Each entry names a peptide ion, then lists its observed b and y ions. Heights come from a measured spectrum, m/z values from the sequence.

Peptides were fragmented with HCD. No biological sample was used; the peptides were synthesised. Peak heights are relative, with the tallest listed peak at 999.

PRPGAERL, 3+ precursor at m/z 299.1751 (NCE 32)
'127.58' '70' (b2^2)
'132.10' '40' (y1)
'254.16' '929' (b2)
'288.20' '230' (y2)
'321.68' '120' (y6^2)
'399.73' '330' (y7^2)
'408.24' '230' (b4)
'417.25' '220' (y3)
'488.28' '230' (y4)
'545.30' '999' (y5)
'642.36' '240' (y6)

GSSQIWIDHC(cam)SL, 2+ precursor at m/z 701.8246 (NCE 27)
'132.10' '70' (y1)
'145.06' '40' (b2)
'219.13' '60' (y2)
'360.15' '170' (b4)
'473.24' '130' (b5)
'516.22' '120' (y4)
'631.25' '210' (y5)
'659.31' '70' (b6)
'744.33' '310' (y6)
'930.41' '999' (y7)
'1043.50' '290' (y8)
'1258.59' '40' (y10)

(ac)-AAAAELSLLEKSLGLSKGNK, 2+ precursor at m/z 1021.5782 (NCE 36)
'147.11' '30' (y1)
'185.09' '390' (b2)
'256.13' '999' (b3)
'261.16' '40' (y2)
'318.18' '180' (y3)
'327.17' '879' (b4)
'446.27' '80' (y4)
'456.21' '679' (b5)
'533.30' '180' (y5)
'569.29' '180' (b6)
'637.38' '10' (y12^2)
'646.39' '50' (y6)
'656.33' '90' (b7)
'693.92' '20' (y13^2)
'703.41' '170' (y7)
'737.44' '40' (y14^2)
'793.98' '40' (y15^2)
'816.49' '90' (y8)
'858.50' '10' (y16^2)
'882.49' '40' (b9)
'894.02' '20' (y17^2)
'903.53' '190' (y9)
'929.54' '10' (y18^2)
'1031.62' '140' (y10)
'1160.66' '140' (y11)
'1226.66' '20' (b12)
'1273.75' '120' (y12)
'1386.83' '70' (y13)
'1473.86' '120' (y14)
'1586.95' '50' (y15)
'1715.99' '20' (y16)
'1787.03' '20' (y17)

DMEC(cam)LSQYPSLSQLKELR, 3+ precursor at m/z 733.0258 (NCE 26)
'175.12' '40' (y1)
'247.07' '210' (b2)
'288.20' '60' (y2)
'376.12' '160' (b3)
'417.25' '10' (y3)
'437.26' '30' (y7^2)
'536.15' '110' (b4)
'537.32' '10' (y9^2)
'545.34' '20' (y4)
'585.85' '509' (y10^2)
'649.23' '80' (b5)
'658.42' '20' (y5)
'667.38' '519' (y11^2)
'731.41' '180' (y12^2)
'736.26' '20' (b6)
'774.92' '999' (y13^2)
'786.48' '20' (y6)
'831.46' '340' (y14^2)
'864.32' '20' (b7)
'873.52' '50' (y7)
'911.48' '490' (y15^2)
'976.00' '300' (y16^2)
'986.60' '10' (y8)
'1027.39' '20' (b8)
'1073.63' '30' (y9)
'1170.68' '250' (y10)
'1333.75' '40' (y11)

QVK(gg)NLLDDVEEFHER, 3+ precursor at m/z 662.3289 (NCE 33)
'175.12' '170' (y1)
'221.11' '70' (y3^2)
'228.13' '140' (b2)
'294.65' '60' (y4^2)
'304.16' '130' (y2)
'359.17' '90' (y5^2)
'423.69' '40' (y6^2)
'441.22' '240' (y3)
'470.27' '160' (b3)
'473.22' '120' (y7^2)
'520.77' '30' (b8^2)
'530.74' '90' (y8^2)
'588.29' '440' (y4)
'644.79' '170' (y10^2)
'697.40' '40' (b5)
'701.34' '80' (y11^2)
'717.33' '519' (y5)
'758.36' '60' (y12^2)
'846.37' '999' (y6)
'879.43' '70' (y13^2)
'945.44' '210' (y7)
'1040.54' '30' (b8)
'1060.47' '290' (y8)
'1175.50' '529' (y9)
'1288.58' '110' (y10)
'1401.66' '40' (y11)

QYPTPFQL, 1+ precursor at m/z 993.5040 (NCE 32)
'260.16' '320' (y2)
'292.13' '110' (b2)
'389.18' '70' (b3)
'407.23' '80' (y3)
'504.28' '999' (y4)
'605.33' '90' (y5)
'702.38' '450' (y6)
'862.41' '20' (b7)
'865.45' '50' (y7)

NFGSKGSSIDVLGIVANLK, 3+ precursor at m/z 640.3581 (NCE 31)
'147.11' '30' (y1)
'260.20' '20' (y2)
'329.22' '20' (y6^2)
'374.24' '70' (y3)
'414.27' '30' (y8^2)
'445.28' '150' (y4)
'497.24' '250' (b10^2)
'534.27' '30' (b5)
'544.35' '250' (y5)
'546.77' '70' (b11^2)
'591.29' '20' (b6)
'603.31' '20' (b12^2)
'631.82' '30' (b13^2)
'657.43' '140' (y6)
'678.32' '40' (b7)
'714.45' '999' (y7)
'765.35' '70' (b8)
'827.53' '290' (y8)
'878.44' '60' (b9)
'926.60' '30' (y9)
'993.46' '330' (b10)
'1041.63' '50' (y10)
'1092.53' '240' (b11)
'1262.64' '40' (b13)